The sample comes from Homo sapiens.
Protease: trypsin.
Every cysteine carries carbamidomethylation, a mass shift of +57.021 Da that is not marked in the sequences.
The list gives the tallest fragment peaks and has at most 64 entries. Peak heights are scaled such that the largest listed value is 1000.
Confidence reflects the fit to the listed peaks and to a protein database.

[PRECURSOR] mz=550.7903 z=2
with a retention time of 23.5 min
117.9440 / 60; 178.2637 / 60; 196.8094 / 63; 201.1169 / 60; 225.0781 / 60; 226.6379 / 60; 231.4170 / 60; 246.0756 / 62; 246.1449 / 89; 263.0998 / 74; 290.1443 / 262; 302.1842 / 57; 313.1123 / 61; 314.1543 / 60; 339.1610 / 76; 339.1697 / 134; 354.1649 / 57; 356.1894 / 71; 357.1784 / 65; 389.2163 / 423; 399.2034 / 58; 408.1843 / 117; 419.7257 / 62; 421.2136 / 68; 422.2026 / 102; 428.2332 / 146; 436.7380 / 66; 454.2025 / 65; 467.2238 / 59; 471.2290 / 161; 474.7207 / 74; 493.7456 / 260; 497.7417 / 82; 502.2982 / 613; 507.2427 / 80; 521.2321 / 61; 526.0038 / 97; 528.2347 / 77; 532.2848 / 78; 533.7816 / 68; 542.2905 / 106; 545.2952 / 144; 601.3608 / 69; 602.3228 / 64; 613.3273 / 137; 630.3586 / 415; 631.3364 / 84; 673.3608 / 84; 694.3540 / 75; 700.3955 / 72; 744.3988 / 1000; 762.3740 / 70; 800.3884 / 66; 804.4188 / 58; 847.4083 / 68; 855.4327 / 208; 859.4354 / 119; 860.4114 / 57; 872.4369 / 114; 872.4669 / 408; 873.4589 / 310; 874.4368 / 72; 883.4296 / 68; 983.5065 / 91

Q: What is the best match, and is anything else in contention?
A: EVQNQLVDR [99%]

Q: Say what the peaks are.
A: 290.1443 y2, 339.1697 b3-H2O, 357.1784 b3, 389.2163 y3, 436.7380 y7^2, 471.2290 b4, 502.2982 y4, 613.3273 y5-NH3, 630.3586 y5, 694.3540 b6-H2O, 744.3988 y6, 855.4327 y7-NH3, 872.4669 y7